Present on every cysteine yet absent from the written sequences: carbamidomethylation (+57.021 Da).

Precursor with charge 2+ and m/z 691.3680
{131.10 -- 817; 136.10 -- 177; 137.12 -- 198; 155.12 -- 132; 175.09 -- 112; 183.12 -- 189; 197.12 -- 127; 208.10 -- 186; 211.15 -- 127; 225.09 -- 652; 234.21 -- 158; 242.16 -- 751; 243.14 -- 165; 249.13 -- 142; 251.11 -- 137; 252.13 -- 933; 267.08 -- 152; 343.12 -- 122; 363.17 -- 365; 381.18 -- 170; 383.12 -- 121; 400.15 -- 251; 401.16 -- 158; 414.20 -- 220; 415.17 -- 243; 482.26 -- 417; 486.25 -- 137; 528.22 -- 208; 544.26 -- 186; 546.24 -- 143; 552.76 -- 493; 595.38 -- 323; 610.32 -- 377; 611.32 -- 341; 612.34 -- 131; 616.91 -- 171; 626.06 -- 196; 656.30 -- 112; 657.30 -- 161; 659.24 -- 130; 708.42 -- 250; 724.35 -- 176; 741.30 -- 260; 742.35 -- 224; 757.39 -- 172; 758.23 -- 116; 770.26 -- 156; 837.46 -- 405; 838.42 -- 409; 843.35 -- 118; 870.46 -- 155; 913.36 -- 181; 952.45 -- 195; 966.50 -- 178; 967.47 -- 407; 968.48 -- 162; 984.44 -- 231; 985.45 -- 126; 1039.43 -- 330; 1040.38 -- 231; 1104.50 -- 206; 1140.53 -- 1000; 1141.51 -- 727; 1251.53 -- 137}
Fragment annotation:
- y1-H2O, 137.12
- y1, 155.12
- b2-NH3, 225.09
- y2-H2O, 234.21
- b2, 242.16
- y2, 252.13
- b3, 343.12
- y3-H2O, 363.17
- y3, 381.18
- y4, 482.26
- b5-NH3, 528.22
- y5, 595.38
- b6-H2O, 656.30
- b6-NH3, 657.30
- y6, 708.42
- b7-NH3, 770.26
- y7, 837.46
- y8, 952.45
- b9-NH3, 984.44
- b9-NH3 iso1, 985.45
- y9, 1039.43
- y9 iso1, 1040.38
- y10, 1140.53
- y10 iso1, 1141.51
Possible peptides:
- LQTSDELLTEPK(+8): 99%
Chemical formula: C53[13C]6H100N12[15N]2O23
Monoisotopic mass: 1380.7228 Da
Backbone bonds with an ion: 10 of 11
Protein match: RAD50-interacting protein 1 (RINT1, Q6NUQ1)
Neutral mass: 1380.721 Da
Residues the ladder does not order: L1-Q2

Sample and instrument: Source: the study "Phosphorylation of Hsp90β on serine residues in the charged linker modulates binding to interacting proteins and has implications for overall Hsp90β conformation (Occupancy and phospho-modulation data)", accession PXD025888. Origin (species): Homo sapiens. Mass spectrometer: Orbitrap Fusion. Fragment masses are of low resolution, good to about 0.5 m/z.